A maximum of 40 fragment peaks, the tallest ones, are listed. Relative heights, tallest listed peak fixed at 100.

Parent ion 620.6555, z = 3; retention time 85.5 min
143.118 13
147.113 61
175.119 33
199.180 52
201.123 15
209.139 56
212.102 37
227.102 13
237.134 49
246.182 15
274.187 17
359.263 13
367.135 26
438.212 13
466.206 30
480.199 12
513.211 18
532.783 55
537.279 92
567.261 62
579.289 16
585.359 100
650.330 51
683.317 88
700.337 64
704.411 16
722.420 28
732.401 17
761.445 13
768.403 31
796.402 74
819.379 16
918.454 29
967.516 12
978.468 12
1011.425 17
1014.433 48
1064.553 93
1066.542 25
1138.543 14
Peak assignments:
* 147.113 = y1
* 209.139 = a2
* 212.102 = internal PN
* 227.102 = internal PE
* 237.134 = b2
* 246.182 = y2
* 359.263 = y3
* 480.199 = internal PNMH
* 513.211 = b4
* 532.783 = y9^2+
* 585.359 = y5
* 683.317 = b6
* 704.411 = y6-H2O
* 722.420 = y6
* 732.401 = b7-CH4SO
* 768.403 = a7
* 796.402 = b7
* 1064.553 = y9
* 1138.543 = b10
Interpretation: HVM(+15.99)ELGIPNMHPELVK (99%)
Theoretical neutral mass: 1858.9434 Da
Bond coverage: 9 of 15
Protein match: Ribonuclease Y 1 (rny1, Q6MNQ3)
Position in protein: 307-322
Species: Bdellovibrio bacteriovorus
Neutral mass: 1858.945 Da
Residues whose order the peaks leave open: H1-V2, M3-E4, L5-G6, P8-M10, P12-E13
Likely interfering peptide: GGDHVIAMDDM(+15.99)YGGTFR (3+, m/z 619.93): y1 175.119, b4 367.135, b5 466.206, y5 537.279, b6 579.289, y6 700.337, b10 1011.425

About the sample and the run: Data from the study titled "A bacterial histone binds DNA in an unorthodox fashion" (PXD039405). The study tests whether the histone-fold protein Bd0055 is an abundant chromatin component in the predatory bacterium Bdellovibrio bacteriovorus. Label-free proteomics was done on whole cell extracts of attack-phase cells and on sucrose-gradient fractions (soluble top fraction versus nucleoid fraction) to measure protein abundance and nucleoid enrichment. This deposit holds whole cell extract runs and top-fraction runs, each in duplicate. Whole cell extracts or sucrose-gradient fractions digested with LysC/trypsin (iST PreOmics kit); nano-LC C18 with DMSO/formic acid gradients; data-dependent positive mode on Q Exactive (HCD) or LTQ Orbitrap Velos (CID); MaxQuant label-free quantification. The sample: organism: Bdellovibrio bacteriovorus; material: cells; extract: whole cell extract; method: Q Exactive, HCD, 120 min gradient. Peptides were generated by digestion with trypsin. MS/MS fragmentation: HCD.